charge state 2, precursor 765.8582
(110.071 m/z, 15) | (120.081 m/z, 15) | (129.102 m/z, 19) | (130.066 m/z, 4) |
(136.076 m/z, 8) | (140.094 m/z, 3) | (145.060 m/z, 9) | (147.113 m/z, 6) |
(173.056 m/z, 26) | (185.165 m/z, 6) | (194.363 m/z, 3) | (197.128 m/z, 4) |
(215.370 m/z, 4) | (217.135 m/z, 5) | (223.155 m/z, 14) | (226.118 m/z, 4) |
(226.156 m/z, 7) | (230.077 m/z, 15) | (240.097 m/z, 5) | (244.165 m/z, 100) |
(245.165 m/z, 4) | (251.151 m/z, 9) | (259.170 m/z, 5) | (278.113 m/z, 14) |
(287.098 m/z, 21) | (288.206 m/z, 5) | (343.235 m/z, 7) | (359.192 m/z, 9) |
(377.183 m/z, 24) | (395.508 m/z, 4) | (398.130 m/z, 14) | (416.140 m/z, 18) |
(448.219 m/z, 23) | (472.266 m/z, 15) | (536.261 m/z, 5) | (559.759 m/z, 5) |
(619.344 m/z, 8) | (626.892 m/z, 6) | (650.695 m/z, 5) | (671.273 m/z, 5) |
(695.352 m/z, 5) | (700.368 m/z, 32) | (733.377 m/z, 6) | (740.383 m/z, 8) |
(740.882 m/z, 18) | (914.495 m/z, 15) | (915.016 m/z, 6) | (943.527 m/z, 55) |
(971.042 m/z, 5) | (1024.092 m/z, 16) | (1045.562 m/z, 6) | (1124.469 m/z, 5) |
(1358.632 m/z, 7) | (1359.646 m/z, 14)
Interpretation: [Carbamyl]-EGGGDEPLNFLDPK
Conf.: very high, 99%
Chemical formula: C66H99N17O25 | Monoisotopic mass: 1529.6998 Da | Explained intensity: 50% | Backbone bonds with an ion: 8 of 13 | Taxon: Homo sapiens | Neutral mass: 1529.702 Da | Residues the ladder does not order: G4-E6, P7-N9, F10-L11
Ions assigned: 147.113: y1 | 244.165: y2 | 359.192: y3 | 619.344: y5 | 943.527: y8 | 472.266: y8++ | 173.056: b1 | 230.077: b2 | 287.098: b3 | 129.102: y1-H2O | 226.156: y2-H2O | 145.060: a1 | 700.368: int. PLNFLD | 120.081: imm F

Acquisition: The sample was taken from Homo sapiens. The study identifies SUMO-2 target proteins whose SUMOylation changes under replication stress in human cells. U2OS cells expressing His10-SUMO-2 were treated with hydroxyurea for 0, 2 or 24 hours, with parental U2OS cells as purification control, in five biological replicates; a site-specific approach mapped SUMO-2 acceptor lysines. The digest was prepared with trypsin. For these spectra the fragmentation method was HCD.